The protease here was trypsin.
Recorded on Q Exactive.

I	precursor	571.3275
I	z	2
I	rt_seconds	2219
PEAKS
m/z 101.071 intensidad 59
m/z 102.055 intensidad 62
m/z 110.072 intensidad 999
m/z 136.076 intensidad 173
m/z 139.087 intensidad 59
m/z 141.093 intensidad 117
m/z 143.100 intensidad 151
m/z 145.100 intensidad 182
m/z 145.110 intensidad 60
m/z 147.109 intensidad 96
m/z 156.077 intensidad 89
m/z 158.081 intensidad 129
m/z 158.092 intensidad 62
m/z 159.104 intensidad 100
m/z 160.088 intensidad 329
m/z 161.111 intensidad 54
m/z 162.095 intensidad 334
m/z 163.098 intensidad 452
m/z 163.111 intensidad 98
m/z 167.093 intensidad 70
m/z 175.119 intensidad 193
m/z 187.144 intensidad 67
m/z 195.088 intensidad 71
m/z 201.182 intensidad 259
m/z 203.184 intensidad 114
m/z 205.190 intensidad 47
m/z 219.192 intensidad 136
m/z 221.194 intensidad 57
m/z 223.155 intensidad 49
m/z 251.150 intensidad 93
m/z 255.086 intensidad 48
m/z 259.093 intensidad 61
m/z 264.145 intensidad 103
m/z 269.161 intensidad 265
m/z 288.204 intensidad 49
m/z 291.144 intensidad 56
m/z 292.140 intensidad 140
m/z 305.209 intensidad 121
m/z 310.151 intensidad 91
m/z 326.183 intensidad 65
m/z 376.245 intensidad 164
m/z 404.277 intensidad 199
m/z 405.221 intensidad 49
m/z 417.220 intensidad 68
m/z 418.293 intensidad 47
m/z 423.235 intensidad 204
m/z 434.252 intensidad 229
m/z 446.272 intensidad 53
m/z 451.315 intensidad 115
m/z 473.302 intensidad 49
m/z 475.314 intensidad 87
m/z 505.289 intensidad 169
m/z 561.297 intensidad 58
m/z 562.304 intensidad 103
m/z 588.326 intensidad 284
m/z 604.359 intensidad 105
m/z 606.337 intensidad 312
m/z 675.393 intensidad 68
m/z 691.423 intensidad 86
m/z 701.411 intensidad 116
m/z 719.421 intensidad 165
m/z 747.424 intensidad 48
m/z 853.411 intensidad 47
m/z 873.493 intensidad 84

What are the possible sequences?
(itraq8)-EATIPGHL, near certain

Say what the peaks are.
- 269.161: y2
- 326.183: y3
- 423.235: y4
- 434.252: b1
- 505.289: b2
- 606.337: b3
- 719.421: b4
- 873.493: b6
- 251.150: y2-H2O
- 405.221: y4-H2O
- 588.326: b3-H2O
- 701.411: b4-H2O
- 691.423: a4
- 292.140: internal PGH
- 102.055: immonium E
- 110.072: immonium H
- 305.209: tag ion

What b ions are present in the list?
b1, b2, b3, b4 and b6.

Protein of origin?
Fibronectin (FN1, P02751), residues 656 to 663.

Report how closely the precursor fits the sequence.
Against the calculated m/z of 571.3296, the error is -3.6 ppm.

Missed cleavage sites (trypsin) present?
None were missed.